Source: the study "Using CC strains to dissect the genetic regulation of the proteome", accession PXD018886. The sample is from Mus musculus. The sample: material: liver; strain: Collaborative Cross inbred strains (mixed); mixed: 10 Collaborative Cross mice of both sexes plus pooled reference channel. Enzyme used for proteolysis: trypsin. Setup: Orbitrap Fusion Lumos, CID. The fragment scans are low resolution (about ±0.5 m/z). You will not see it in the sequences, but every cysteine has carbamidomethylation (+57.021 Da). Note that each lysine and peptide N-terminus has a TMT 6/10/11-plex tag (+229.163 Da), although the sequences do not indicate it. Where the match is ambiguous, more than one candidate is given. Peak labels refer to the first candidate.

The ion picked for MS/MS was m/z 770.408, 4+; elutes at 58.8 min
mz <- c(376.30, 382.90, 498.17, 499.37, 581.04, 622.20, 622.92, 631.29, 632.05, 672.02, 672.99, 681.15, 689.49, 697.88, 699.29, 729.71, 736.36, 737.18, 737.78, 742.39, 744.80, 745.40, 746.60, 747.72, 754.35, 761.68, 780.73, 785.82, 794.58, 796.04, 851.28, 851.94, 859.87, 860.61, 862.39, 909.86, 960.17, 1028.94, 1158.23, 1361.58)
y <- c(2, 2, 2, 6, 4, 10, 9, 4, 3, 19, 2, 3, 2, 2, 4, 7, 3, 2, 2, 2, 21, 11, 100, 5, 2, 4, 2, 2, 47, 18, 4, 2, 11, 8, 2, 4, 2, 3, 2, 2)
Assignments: 376.30 [y1] | 382.90 [y5++] | 746.60 [y13++] | 498.17 [y13+++] | 796.04 [y14++] | 859.87 [y15++] | 909.86 [y16++] | 960.17 [y17++] | 499.37 [b7++] | 581.04 [b8++] | 631.29 [b9++] | 681.15 [b10++] | 744.80 [b11++] | 794.58 [b12++] | 1028.94 [b17++] | 1158.23 [b20++] | 672.02 [b10-H2O++]
Matches:
1. AHMVTLDYTVQVPGTGRDGSPGFSK 0.90
Formula: C130[13C]8H218N34[15N]2O41S | Matched intensity: 73% | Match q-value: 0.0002 | Taxon: Mus musculus | Observed mass: 3077.603 Da